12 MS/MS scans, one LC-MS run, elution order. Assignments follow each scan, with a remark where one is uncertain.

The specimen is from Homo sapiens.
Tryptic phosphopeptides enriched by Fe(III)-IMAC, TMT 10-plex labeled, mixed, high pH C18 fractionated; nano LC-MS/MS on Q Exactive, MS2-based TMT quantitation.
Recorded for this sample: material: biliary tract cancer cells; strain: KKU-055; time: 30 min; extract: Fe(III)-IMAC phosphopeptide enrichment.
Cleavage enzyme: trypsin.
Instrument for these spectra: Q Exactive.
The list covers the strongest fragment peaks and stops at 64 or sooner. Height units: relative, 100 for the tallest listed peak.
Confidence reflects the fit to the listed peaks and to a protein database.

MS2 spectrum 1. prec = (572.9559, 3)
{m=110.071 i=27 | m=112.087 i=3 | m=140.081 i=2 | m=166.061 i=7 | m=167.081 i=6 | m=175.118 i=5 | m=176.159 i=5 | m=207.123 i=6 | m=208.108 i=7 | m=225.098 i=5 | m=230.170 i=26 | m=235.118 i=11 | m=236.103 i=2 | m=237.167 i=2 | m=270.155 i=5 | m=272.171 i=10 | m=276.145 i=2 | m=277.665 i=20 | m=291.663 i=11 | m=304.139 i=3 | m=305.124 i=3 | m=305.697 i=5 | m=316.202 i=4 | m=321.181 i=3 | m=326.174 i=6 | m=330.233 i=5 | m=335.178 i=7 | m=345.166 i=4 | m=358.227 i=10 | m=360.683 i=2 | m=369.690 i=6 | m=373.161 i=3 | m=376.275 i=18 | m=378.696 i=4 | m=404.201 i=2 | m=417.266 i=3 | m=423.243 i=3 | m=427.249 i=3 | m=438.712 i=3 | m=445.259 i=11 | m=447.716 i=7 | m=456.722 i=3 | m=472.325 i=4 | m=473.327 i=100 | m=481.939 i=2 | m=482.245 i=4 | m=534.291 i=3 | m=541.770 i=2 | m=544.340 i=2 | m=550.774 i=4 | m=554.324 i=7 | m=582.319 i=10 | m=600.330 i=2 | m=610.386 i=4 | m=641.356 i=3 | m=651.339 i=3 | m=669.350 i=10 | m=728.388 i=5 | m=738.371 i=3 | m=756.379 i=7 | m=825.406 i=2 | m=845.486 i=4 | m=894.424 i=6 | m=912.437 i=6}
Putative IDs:
1. (tmt)-QSHSSSS(ph)PHPK(tmt) (prob. 65%)
2. (tmt)-QSHSSS(ph)SPHPK(tmt) (prob. 25%)
3. (tmt)-QSHSS(ph)SSPHPK(tmt) (prob. 5%)
The fragments leave the site open.
Species: Homo sapiens
Fragment annotation (best match): 376.275 [y1]; 473.327 [y2]; 237.167 [y2++]; 610.386 [y3]; 305.697 [y3++]; 358.227 [b1]; 445.259 [b2]; 582.319 [b3]; 291.663 [b3++]; 669.350 [b4]; 335.178 [b4++]; 756.379 [b5]; 378.696 [b5++]; 427.249 [b2-H2O]; 651.339 [b4-H2O]; 326.174 [b4-H2O++]; 738.371 [b5-H2O]; 369.690 [b5-H2O++]; 825.406 [b6-H2O]; 912.437 [b7-H3PO4]; 456.722 [b7-H3PO4++]; 330.233 [a1]; 417.266 [a2]; 554.324 [a3]; 641.356 [a4]; 728.388 [a5]; 207.123 [internal PH-CO]; 225.098 [internal SH]; 235.118 [internal PH]; 110.071 [Imm-H]; 230.170 [whole tag]

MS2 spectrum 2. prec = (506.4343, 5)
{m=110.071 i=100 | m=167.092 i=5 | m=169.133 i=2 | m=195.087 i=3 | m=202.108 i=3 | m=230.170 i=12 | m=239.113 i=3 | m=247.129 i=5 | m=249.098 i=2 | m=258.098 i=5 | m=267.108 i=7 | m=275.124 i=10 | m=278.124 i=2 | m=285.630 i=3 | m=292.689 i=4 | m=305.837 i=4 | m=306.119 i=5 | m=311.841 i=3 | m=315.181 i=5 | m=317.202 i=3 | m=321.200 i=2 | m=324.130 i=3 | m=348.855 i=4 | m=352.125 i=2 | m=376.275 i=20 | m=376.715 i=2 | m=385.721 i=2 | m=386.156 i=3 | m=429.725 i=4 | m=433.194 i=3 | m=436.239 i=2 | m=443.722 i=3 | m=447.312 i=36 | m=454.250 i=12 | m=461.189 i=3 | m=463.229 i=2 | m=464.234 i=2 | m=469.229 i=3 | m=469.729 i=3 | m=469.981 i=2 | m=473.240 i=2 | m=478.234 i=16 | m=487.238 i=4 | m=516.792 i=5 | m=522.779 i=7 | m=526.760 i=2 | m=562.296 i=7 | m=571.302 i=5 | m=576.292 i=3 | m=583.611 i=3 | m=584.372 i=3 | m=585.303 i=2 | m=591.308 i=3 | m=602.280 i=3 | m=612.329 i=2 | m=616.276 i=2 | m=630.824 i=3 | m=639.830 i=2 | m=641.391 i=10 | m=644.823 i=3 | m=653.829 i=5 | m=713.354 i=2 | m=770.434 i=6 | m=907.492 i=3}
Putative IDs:
1. (tmt)-SS(ph)SRPC(cam)S(ph)PVHHHEGHAK(tmt) (prob. 50%)
2. (tmt)-SSS(ph)RPC(cam)S(ph)PVHHHEGHAK(tmt) (prob. 45%)
The fragments leave the site open.
Species: Homo sapiens
Fragment annotation (best match): 376.275 [y1]; 447.312 [y2]; 584.372 [y3]; 292.689 [y3++]; 641.391 [y4]; 321.200 [y4++]; 770.434 [y5]; 385.721 [y5++]; 907.492 [y6]; 454.250 [y6++]; 522.779 [y7++]; 348.855 [y7+++]; 591.308 [y8++]; 317.202 [b1]; 376.715 [y5-H2O++]; 315.181 [b4-H3PO4++]; 443.722 [b6-H3PO4++]; 167.092 [internal GH-CO]; 195.087 [internal GH]; 239.113 [internal HE-CO]; 247.129 [internal HH-CO]; 249.098 [internal HE-H2O]; 267.108 [internal HE]; 275.124 [internal HH]; 306.119 [internal HEG-H2O]; 324.130 [internal HEG]; 461.189 [internal HHEG]; 110.071 [Imm-H]; 230.170 [whole tag]

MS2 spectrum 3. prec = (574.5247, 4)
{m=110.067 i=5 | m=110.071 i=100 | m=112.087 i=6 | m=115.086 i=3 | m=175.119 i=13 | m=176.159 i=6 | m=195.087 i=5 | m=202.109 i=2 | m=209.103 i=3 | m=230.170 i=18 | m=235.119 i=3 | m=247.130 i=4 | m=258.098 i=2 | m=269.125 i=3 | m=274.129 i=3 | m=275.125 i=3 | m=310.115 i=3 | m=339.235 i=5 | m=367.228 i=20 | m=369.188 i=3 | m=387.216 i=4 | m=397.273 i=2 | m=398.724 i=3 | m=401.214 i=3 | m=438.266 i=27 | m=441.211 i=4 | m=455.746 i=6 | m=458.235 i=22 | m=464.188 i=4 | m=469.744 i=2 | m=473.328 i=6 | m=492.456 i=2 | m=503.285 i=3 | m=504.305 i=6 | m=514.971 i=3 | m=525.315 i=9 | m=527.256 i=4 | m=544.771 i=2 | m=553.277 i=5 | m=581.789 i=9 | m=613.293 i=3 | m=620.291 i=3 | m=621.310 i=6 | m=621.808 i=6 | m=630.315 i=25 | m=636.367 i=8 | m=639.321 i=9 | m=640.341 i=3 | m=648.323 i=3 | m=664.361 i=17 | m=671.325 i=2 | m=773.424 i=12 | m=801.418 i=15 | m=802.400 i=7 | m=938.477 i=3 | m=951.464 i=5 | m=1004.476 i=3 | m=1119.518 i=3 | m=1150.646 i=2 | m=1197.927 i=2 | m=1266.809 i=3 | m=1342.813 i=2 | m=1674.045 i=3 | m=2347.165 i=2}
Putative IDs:
1. (tmt)-HAPEHHPGHGDRLS(ph)PGER (prob. 99%)
Chemical formula: C91[13C]4H145N33[15N]O31P
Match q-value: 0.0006
Species: Homo sapiens
Fragment annotation: 175.119 [y1]; 458.235 [y4]; 367.228 [b1]; 438.266 [b2]; 664.361 [b4]; 801.418 [b5]; 401.214 [b5++]; 938.477 [b6]; 469.744 [b6++]; 441.211 [y4-NH3]; 527.256 [y5-H3PO4]; 640.341 [y6-H3PO4]; 398.724 [y7-H3PO4++]; 553.277 [y10-H3PO4++]; 581.789 [y11-H3PO4++]; 630.315 [y12-H3PO4++]; 339.235 [a1]; 636.367 [a4]; 773.424 [a5]; 195.087 [internal GH]; 235.119 [internal HP]; 247.130 [internal HH-CO]; 275.125 [internal HH]; 310.115 [internal HGD]; 464.188 [internal PGHGD]; 620.291 [internal PGHGDR]; 110.071 [Imm-H]; 112.087 [Imm-R-NH3]; 230.170 [whole tag]

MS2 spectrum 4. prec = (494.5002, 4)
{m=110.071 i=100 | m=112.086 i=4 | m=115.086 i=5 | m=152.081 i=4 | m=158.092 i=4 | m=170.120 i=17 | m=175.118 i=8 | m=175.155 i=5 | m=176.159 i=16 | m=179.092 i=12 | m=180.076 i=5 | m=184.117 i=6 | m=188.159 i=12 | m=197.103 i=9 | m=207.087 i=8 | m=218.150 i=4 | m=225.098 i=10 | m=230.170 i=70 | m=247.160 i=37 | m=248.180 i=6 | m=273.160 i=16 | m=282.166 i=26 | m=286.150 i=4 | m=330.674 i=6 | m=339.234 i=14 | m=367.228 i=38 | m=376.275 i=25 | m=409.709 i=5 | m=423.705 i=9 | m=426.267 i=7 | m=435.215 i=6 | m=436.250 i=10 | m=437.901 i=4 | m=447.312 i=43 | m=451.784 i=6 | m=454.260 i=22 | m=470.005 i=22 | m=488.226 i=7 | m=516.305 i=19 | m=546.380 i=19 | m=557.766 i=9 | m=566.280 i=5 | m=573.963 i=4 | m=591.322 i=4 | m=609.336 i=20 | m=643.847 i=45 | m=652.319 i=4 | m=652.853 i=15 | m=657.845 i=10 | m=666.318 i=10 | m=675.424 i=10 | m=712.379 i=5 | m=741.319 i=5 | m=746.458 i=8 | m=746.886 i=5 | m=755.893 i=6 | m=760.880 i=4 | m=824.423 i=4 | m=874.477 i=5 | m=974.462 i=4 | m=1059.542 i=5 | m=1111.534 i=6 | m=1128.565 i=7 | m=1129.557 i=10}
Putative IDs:
1. (tmt)-HSHS(ph)GEERAEVAK(tmt) (prob. 99%)
Chemical formula: C74[13C]8H134N23[15N]2O29P
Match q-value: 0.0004
Species: Homo sapiens
Fragment annotation: 376.275 [y1]; 447.312 [y2]; 546.380 [y3]; 675.424 [y4]; 746.458 [y5]; 451.784 [y6++]; 516.305 [y7++]; 609.336 [y9++]; 367.228 [b1]; 184.117 [b1++]; 454.260 [b2]; 591.322 [b3]; 643.847 [y10-H3PO4++]; 712.379 [y11-H3PO4++]; 755.893 [y12-H3PO4++]; 436.250 [b2-H2O]; 330.674 [b4-H3PO4++]; 423.705 [b6-H3PO4++]; 488.226 [b7-H3PO4++]; 566.280 [b8-H3PO4++]; 666.318 [b10-H3PO4++]; 339.234 [a1]; 426.267 [a2]; 470.005 [parent-H3PO4++++]; 197.103 [internal SH-CO]; 207.087 [internal SH-H2O]; 225.098 [internal SH]; 286.150 [internal ER]; 110.071 [Imm-H]; 112.086 [Imm-R-NH3]; 230.170 [whole tag]

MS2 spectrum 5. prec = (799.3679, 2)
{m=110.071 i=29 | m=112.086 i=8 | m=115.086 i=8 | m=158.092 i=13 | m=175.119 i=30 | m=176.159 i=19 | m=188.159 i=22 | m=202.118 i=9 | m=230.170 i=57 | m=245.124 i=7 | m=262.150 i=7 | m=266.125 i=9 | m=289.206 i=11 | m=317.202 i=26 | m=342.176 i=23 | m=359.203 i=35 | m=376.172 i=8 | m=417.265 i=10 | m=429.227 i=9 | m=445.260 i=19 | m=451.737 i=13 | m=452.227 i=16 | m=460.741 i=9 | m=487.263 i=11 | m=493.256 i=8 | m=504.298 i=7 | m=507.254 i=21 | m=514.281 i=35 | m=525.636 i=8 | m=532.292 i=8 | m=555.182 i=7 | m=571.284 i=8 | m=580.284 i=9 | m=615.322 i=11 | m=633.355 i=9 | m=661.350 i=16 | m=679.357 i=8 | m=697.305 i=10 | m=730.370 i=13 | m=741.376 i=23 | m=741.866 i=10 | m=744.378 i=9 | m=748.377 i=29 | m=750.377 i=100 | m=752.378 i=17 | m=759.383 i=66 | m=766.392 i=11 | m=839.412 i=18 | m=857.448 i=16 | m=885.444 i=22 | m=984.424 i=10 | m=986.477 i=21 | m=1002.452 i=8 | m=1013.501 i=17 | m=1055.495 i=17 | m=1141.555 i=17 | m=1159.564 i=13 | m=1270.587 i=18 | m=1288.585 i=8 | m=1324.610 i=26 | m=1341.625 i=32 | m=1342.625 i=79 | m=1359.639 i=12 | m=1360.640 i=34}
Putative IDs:
1. (tmt)-SQS(ph)FSHQQPSR (prob. 80%)
2. (tmt)-SQSFS(ph)HQQPSR (prob. 15%)
The fragments leave the site open.
Species: Homo sapiens
Fragment annotation (best match): 175.119 [y1]; 262.150 [y2]; 359.203 [y3]; 487.263 [y4]; 615.322 [y5]; 752.378 [y6]; 839.412 [y7]; 986.477 [y8]; 317.202 [b1]; 445.260 [b2]; 158.092 [y1-NH3]; 245.124 [y2-NH3]; 342.176 [y3-NH3]; 1055.495 [y9-H3PO4]; 514.281 [b3-H3PO4]; 661.350 [b4-H3PO4]; 748.377 [b5-H3PO4]; 885.444 [b6-H3PO4]; 1013.501 [b7-H3PO4]; 507.254 [b7-H3PO4++]; 1141.555 [b8-H3PO4]; 571.284 [b8-H3PO4++]; 289.206 [a1]; 417.265 [a2]; 750.377 [parent-H3PO4++]; 266.125 [internal HQ]; 110.071 [Imm-H]; 112.086 [Imm-R-NH3]; 230.170 [whole tag]

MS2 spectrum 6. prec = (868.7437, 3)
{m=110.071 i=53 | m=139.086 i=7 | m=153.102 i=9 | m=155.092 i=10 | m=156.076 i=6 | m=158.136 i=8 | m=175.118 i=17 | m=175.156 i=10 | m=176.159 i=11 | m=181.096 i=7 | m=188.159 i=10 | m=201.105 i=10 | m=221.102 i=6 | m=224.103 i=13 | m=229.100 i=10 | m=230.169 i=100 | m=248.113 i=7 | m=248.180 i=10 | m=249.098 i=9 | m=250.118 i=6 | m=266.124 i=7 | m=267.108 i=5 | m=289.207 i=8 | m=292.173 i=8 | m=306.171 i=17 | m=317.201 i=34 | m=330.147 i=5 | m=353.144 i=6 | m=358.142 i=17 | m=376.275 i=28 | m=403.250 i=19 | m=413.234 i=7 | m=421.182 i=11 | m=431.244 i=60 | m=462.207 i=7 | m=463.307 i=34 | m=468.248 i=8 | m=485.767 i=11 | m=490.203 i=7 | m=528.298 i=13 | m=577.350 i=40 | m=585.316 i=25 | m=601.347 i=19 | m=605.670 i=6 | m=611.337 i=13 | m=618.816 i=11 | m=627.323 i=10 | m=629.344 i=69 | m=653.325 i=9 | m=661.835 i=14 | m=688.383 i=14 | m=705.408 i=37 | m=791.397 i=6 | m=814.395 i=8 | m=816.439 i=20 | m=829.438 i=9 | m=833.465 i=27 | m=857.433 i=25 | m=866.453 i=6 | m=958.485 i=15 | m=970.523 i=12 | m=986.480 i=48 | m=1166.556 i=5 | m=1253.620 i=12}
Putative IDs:
1. (tmt)-SNPTPMEPTS(ph)PGEHQQNSK(tmt) (prob. 98%)
Chemical formula: C100[13C]8H173N28[15N]2O40PS
Species: Homo sapiens
Fragment annotation: 376.275 [y1]; 463.307 [y2]; 577.350 [y3]; 705.408 [y4]; 833.465 [y5]; 970.523 [y6]; 485.767 [y6++]; 627.323 [y9++]; 317.201 [b1]; 431.244 [b2]; 528.298 [b3]; 629.344 [b4]; 857.433 [b6]; 986.480 [b7]; 688.383 [y4-NH3]; 816.439 [y5-NH3]; 618.816 [y9-NH3++]; 661.835 [y10-H3PO4++]; 413.234 [b2-H2O]; 611.337 [b4-H2O]; 1166.556 [b9-H2O]; 289.207 [a1]; 403.250 [a2]; 601.347 [a4]; 829.438 [a6]; 958.485 [a7]; 201.105 [internal PM-CO]; 229.100 [internal PM]; 249.098 [internal EH-H2O]; 266.124 [internal HQ]; 267.108 [internal EH]; 330.147 [internal TPM]; 358.142 [internal PME]; 421.182 [internal PGEH]; 110.071 [Imm-H]; 230.169 [whole tag]

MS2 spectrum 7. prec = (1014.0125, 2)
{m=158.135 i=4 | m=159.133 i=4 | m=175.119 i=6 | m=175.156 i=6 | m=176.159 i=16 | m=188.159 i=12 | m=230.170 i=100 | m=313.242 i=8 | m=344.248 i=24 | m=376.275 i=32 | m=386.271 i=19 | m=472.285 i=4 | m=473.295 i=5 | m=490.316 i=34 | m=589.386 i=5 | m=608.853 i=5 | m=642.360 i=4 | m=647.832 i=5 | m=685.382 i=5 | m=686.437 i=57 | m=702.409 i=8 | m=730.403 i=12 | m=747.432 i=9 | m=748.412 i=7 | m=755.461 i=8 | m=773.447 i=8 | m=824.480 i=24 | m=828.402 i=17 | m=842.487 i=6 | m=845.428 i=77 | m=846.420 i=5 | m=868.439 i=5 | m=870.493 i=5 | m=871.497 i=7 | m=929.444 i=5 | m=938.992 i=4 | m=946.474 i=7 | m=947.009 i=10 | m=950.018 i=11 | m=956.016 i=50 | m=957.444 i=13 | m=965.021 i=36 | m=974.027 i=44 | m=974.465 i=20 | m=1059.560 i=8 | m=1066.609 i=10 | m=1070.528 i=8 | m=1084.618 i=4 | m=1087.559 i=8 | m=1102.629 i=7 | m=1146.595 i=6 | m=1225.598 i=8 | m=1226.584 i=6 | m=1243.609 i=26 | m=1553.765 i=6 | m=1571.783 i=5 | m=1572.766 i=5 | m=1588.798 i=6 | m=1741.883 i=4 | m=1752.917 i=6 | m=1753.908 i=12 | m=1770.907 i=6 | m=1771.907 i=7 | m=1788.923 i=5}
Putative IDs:
1. (tmt)-RSQEDEISS(ph)PVNK(tmt) (prob. 90%)
2. (tmt)-RSQEDEIS(ph)SPVNK(tmt) (prob. 5%)
The fragments leave the site open.
Chemical formula: C76[13C]8H142N21[15N]2O32P
Species: Homo sapiens
Fragment annotation (best match): 376.275 [y1]; 490.316 [y2]; 589.386 [y3]; 686.437 [y4]; 386.271 [b1]; 730.403 [b4]; 845.428 [b5]; 974.465 [b6]; 1087.559 [b7]; 755.461 [y5-H3PO4]; 842.487 [y6-H3PO4]; 1084.618 [y8-H3PO4]; 828.402 [b5-NH3]; 957.444 [b6-NH3]; 1070.528 [b7-NH3]; 1243.609 [b9-H3PO4]; 1553.765 [b12-H3PO4]; 702.409 [a4]; 946.474 [a6]; 1059.560 [a7]; 965.021 [parent-H3PO4++]; 230.170 [whole tag]

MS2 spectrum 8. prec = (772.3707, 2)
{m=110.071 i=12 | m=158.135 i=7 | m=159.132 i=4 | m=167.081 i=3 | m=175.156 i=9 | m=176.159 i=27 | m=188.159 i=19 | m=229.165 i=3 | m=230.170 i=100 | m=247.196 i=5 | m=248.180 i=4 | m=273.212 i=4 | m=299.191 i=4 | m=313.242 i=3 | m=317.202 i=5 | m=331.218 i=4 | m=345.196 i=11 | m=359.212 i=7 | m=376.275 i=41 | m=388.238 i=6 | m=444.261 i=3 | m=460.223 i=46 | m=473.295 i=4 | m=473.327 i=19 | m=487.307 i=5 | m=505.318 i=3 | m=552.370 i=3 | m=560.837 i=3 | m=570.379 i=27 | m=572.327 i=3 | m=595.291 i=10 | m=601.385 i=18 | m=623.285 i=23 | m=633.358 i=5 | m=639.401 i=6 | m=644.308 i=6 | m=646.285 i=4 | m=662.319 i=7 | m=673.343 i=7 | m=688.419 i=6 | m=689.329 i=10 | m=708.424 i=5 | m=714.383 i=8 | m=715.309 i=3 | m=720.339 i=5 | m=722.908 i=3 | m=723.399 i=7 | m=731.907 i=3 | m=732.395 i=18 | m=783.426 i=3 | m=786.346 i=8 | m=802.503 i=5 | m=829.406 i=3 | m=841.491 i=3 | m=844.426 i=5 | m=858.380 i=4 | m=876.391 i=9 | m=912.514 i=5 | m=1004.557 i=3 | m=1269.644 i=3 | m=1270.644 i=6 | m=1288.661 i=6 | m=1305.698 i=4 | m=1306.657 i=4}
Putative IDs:
1. (tmt)-DDYPSS(ph)PPK(tmt) (prob. 85%)
Chemical formula: C60[13C]8H105N12[15N]2O24P
Species: Homo sapiens
Fragment annotation: 376.275 [y1]; 473.327 [y2]; 570.379 [y3]; 345.196 [b1]; 460.223 [b2]; 623.285 [b3]; 720.339 [b4]; 552.370 [y3-H2O]; 639.401 [y4-H3PO4]; 876.391 [b6-H3PO4]; 317.202 [a1]; 595.291 [a3]; 230.170 [whole tag]

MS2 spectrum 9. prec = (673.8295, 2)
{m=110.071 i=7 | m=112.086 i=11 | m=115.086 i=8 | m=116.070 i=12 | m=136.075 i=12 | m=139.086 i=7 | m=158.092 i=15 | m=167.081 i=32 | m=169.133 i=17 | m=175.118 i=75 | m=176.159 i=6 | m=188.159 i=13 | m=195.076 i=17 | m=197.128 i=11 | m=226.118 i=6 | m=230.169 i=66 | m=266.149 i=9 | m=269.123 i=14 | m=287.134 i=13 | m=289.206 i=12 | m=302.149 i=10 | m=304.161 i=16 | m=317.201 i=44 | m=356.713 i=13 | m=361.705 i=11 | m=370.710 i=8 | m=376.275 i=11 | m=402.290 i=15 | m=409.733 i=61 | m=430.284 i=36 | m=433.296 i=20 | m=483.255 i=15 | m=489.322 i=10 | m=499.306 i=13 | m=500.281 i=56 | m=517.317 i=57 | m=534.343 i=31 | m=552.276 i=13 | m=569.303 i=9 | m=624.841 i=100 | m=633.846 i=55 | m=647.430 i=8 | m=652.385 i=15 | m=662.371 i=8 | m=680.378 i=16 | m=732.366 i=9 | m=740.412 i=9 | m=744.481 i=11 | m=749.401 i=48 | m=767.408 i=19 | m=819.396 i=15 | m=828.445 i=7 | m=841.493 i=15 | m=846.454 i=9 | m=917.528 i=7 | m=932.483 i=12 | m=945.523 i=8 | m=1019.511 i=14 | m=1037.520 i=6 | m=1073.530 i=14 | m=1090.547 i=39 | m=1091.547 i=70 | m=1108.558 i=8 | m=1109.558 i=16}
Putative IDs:
1. (tmt)-SLSYS(ph)PVER (prob. 99%)
Chemical formula: C53[13C]4H93N13[15N]O21P
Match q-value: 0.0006
Species: Homo sapiens
Fragment annotation: 175.118 [y1]; 304.161 [y2]; 500.281 [y4]; 317.201 [b1]; 430.284 [b2]; 517.317 [b3]; 680.378 [b4]; 158.092 [y1-NH3]; 287.134 [y2-NH3]; 483.255 [y4-NH3]; 569.303 [y5-H3PO4]; 732.366 [y6-H3PO4]; 819.396 [y7-H3PO4]; 932.483 [y8-H3PO4]; 499.306 [b3-H2O]; 662.371 [b4-H2O]; 749.401 [b5-H3PO4]; 846.454 [b6-H3PO4]; 945.523 [b7-H3PO4]; 289.206 [a1]; 402.290 [a2]; 489.322 [a3]; 652.385 [a4]; 624.841 [parent-H3PO4++]; 169.133 [internal PV-CO]; 197.128 [internal PV]; 112.086 [Imm-R-NH3]; 136.075 [Imm-Y]; 230.169 [whole tag]

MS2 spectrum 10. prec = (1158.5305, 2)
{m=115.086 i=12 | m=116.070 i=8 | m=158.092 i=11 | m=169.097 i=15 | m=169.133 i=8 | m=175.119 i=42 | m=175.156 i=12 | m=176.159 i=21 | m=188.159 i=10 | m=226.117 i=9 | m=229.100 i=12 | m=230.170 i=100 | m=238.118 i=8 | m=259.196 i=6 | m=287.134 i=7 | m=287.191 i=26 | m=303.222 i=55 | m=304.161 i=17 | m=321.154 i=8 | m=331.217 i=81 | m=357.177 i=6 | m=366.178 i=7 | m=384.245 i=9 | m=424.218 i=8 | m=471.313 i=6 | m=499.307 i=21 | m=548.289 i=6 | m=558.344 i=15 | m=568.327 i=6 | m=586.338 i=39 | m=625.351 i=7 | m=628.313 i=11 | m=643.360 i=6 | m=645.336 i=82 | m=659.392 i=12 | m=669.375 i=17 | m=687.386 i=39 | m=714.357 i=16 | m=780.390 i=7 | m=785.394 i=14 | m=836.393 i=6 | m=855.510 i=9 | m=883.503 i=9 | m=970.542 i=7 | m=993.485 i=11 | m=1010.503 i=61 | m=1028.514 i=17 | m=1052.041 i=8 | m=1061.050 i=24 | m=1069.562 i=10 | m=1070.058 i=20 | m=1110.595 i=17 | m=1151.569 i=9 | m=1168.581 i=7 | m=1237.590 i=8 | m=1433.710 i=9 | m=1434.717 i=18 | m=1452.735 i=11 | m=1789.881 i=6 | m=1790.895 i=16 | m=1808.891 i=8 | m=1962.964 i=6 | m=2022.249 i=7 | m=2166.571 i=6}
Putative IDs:
1. (tmt)-TPASTPVSGT(ph)PQAS(ph)PMIER (prob. 80%)
2. (tmt)-TPASTPVS(ph)GTPQAS(ph)PMIER (prob. 15%)
The fragments leave the site open.
Species: Homo sapiens
Fragment annotation (best match): 175.119 [y1]; 304.161 [y2]; 548.289 [y4]; 645.336 [y5]; 331.217 [b1]; 499.307 [b3]; 586.338 [b4]; 687.386 [b5]; 883.503 [b7]; 970.542 [b8]; 158.092 [y1-NH3]; 287.134 [y2-NH3]; 628.313 [y5-NH3]; 714.357 [y6-H3PO4]; 785.394 [y7-H3PO4]; 1010.503 [y9-H3PO4]; 568.327 [b4-H2O]; 669.375 [b5-H2O]; 1110.595 [b10-H3PO4]; 303.222 [a1]; 471.313 [a3]; 558.344 [a4]; 659.392 [a5]; 855.510 [a7]; 169.097 [internal PA]; 226.117 [internal PQ]; 229.100 [internal PM]; 357.177 [internal PAST]; 230.170 [whole tag]

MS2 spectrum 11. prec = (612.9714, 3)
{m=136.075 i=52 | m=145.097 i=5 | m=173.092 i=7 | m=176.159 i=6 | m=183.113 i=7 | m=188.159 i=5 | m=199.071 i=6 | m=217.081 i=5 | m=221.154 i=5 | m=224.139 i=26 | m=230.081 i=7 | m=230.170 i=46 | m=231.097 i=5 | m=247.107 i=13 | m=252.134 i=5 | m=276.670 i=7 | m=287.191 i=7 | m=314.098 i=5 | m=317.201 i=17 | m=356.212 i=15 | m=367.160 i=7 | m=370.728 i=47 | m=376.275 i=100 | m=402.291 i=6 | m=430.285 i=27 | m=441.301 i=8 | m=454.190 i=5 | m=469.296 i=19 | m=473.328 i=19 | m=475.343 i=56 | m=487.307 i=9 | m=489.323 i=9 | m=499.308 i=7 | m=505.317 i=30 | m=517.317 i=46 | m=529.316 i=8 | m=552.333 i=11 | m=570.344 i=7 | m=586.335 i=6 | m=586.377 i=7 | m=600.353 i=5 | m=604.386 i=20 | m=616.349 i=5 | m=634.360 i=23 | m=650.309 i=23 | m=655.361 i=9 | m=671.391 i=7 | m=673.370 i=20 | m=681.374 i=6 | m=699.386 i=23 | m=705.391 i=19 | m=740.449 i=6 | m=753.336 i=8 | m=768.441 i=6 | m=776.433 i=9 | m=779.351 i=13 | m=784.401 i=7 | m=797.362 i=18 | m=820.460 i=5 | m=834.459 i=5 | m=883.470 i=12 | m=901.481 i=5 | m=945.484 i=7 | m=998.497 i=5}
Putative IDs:
1. (tmt)-GS(ph)ITEYTAAEEK(tmt) (prob. 99%)
Chemical formula: C71[13C]8H128N15[15N]2O30P
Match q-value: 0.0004
Species: Homo sapiens
Fragment annotation: 376.275 [y1]; 505.317 [y2]; 634.360 [y3]; 705.391 [y4]; 776.433 [y5]; 287.191 [b1]; 454.190 [b2]; 797.362 [b5]; 487.307 [y2-H2O]; 616.349 [y3-H2O]; 356.212 [b2-H3PO4]; 469.296 [b3-H3PO4]; 570.344 [b4-H3PO4]; 650.309 [b4-H2O]; 699.386 [b5-H3PO4]; 779.351 [b5-H2O]; 136.075 [Imm-Y]; 230.170 [whole tag]

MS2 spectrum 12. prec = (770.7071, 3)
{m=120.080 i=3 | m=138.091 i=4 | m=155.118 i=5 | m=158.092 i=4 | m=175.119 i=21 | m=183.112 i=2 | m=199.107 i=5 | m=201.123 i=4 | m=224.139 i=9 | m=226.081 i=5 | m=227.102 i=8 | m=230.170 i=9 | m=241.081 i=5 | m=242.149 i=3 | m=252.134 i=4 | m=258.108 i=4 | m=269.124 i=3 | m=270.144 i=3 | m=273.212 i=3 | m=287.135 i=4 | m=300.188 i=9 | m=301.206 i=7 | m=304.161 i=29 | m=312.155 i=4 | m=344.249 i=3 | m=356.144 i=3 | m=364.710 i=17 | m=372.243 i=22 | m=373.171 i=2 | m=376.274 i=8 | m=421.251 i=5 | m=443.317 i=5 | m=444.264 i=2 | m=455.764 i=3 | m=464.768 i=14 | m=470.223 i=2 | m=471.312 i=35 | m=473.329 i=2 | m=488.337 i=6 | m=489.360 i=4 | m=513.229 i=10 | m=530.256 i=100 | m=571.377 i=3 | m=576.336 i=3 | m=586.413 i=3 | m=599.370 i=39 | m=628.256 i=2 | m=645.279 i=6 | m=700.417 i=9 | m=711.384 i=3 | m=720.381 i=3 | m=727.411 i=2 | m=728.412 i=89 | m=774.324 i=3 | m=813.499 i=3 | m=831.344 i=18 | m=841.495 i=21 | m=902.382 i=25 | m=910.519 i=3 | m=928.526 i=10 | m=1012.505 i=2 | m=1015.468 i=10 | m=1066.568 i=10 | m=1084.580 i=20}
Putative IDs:
1. (tmt)-AAVQELSSS(ph)ILAGEDPEER (prob. 65%)
2. (tmt)-AAVQELSS(ph)SILAGEDPEER (prob. 30%)
The fragments leave the site open.
Species: Homo sapiens
Fragment annotation (best match): 175.119 [y1]; 304.161 [y2]; 530.256 [y4]; 645.279 [y5]; 774.324 [y6]; 831.344 [y7]; 902.382 [y8]; 1015.468 [y9]; 301.206 [b1]; 372.243 [b2]; 471.312 [b3]; 599.370 [b4]; 728.412 [b5]; 841.495 [b6]; 928.526 [b7]; 158.092 [y1-NH3]; 287.135 [y2-NH3]; 513.229 [y4-NH3]; 628.256 [y5-NH3]; 711.384 [b5-NH3]; 910.519 [b7-H2O]; 1084.580 [b9-H3PO4]; 273.212 [a1]; 344.249 [a2]; 443.317 [a3]; 571.377 [a4]; 700.417 [a5]; 813.499 [a6]; 183.112 [internal LS-H2O]; 199.107 [internal PE-CO]; 201.123 [internal LS]; 227.102 [internal PE]; 242.149 [internal LAG]; 258.108 [internal QE]; 356.144 [internal PEE]; 230.170 [whole tag]